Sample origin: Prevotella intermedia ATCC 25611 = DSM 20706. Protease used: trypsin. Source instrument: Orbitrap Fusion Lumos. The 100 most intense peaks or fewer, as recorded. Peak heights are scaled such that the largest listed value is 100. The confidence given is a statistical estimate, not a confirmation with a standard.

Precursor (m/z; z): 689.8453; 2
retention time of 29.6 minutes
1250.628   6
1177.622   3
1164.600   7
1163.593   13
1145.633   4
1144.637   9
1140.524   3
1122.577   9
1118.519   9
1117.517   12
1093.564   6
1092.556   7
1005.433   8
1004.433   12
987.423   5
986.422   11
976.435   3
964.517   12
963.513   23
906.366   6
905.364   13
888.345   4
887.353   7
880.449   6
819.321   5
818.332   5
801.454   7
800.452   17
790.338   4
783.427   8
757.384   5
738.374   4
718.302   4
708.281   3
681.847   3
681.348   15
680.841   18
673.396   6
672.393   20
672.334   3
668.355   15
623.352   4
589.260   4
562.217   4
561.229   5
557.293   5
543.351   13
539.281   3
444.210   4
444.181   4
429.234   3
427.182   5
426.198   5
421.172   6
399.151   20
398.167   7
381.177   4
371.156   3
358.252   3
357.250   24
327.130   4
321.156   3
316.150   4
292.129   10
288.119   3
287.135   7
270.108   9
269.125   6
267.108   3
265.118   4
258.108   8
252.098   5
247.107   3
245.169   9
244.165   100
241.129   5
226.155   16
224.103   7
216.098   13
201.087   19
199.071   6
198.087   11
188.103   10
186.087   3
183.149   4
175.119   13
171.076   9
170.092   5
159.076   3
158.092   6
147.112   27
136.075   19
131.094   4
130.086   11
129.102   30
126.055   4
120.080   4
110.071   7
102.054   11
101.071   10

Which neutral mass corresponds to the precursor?
1377.676 Da, from (m/z − 1.00728) × 2.

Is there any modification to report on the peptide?
Nope.

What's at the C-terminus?
Lysine, K.

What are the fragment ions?
244.165 y2, 129.102 y1-H2O, 147.112 y1, 357.250 y3, 963.513 y8, 399.151 b4-NH3, 672.393 y6, 201.087 AE internal, 136.075 imm. Y, 680.841 parent-H2O(2+), 800.452 y7, 226.155 y2-H2O, 681.348 parent-H2O(2+) 13C, 905.364 b8-H2O, 216.098 b2, 1163.593 y10, 543.351 y5, 1004.433 b9-H2O, 1117.517 b10-H2O, 964.517 y8 13C, 102.054 imm. E, 198.087 b2-H2O, 130.086 y1-NH3, 292.129 YQ internal, 188.103 a2, 101.071 a1, 245.169 y2 13C, 270.108 b3-NH3, 1118.519 b10-H2O 13C, 258.108 QE internal, 1005.433 b9-H2O 13C, 783.427 y7-NH3, 398.167 b4-H2O, 287.135 b3, 1092.556 y9, 801.454 y7 13C, 1164.600 y10 13C, 421.172 EYQ internal, 1250.628 y11, 1093.564 y9 13C, 199.071 b2-NH3, 673.396 y6 13C, 269.125 b3-H2O, 906.366 b8-H2O 13C, 561.229 b5-H2O, 818.332 b7-H2O, 819.321 b7-NH3, 316.150 ESV internal, 562.217 b5-NH3, 444.210 QESV internal, 288.119 SAE internal, 159.076 SA internal, 429.234 ESVL internal, 358.252 y3 13C, 681.847 parent-H2O(2+) 13C2

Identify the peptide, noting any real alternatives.
QSAEYQESVLPK, 99%
Looks chimeric with: TRLEQEIATYR, charge 2, m/z 690.37; its peaks: 175.119 y1, 623.352 y5, 757.384 b6, 880.449 y7, 1122.577 y9